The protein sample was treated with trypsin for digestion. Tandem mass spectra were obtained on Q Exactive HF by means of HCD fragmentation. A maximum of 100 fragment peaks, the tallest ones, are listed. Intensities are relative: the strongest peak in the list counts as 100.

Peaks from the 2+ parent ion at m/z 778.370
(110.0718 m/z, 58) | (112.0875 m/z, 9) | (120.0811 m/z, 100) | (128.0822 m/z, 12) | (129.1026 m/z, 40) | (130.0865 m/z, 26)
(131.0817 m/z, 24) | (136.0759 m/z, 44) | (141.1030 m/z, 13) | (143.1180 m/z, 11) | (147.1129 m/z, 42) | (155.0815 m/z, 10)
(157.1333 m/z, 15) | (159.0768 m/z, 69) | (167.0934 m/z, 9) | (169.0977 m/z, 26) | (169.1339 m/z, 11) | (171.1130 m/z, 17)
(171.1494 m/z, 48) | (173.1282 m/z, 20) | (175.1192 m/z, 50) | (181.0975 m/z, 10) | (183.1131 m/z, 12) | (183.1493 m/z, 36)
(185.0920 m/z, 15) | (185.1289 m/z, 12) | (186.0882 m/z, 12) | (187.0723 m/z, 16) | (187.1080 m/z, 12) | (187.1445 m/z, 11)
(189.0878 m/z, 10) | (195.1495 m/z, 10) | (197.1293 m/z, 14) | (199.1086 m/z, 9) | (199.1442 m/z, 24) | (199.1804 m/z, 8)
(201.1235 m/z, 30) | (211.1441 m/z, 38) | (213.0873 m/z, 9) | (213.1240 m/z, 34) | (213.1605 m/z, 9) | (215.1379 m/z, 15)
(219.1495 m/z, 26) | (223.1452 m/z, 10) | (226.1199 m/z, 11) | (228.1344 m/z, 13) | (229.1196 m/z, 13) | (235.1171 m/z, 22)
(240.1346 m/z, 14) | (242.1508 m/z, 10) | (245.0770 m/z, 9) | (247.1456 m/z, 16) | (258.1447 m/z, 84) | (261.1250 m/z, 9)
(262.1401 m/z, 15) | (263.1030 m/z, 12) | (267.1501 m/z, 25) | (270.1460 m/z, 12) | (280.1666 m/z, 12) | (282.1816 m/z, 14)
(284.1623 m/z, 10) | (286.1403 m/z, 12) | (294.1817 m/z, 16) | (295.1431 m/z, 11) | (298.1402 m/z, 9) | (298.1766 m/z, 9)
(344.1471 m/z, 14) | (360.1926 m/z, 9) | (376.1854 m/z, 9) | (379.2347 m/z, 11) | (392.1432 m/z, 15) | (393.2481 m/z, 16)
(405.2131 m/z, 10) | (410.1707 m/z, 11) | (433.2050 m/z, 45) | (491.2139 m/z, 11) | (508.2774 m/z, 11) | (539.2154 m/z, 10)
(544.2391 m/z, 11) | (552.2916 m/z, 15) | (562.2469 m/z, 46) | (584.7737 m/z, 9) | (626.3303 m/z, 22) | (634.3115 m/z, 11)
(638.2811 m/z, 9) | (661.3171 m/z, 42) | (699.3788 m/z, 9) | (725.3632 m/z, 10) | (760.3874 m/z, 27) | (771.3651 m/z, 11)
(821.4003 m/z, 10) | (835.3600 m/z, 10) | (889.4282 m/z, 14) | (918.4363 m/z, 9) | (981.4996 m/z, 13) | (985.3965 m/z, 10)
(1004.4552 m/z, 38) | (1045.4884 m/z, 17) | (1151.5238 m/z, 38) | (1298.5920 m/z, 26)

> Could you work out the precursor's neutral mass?
Mass (neutral) 1554.725 Da, computed as (m/z − 1.00728) × 2.

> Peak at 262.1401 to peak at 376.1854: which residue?
The residue matching the gap of 114.0453 is asparagine (N), residue mass 114.0429.

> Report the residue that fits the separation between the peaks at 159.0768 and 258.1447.
For a gap of 99.0679, the match is valine (V), with residue mass 99.0684.

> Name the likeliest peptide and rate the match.
SAVFFDEVVEGNDK, very high, 99%

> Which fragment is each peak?
mz,ion
120.08,Imm-F
258.14,b3
159.08,b2
562.25,y5
433.21,y4
147.11,y1
661.32,y6
129.10,y1-H2O
1004.46,y9
1151.52,y10
760.39,y7
1298.59,y11
130.09,y1-NH3
131.08,a2
262.14,y2
392.14,int(FDE)
889.43,y8
344.15,int(DEV)
240.13,b3-H2O
286.14,int(VEG)
491.21,int(FDEV)
544.24,y5-H2O
410.17,int(FFD)
539.22,int(FFDE)
405.21,b4
376.19,y3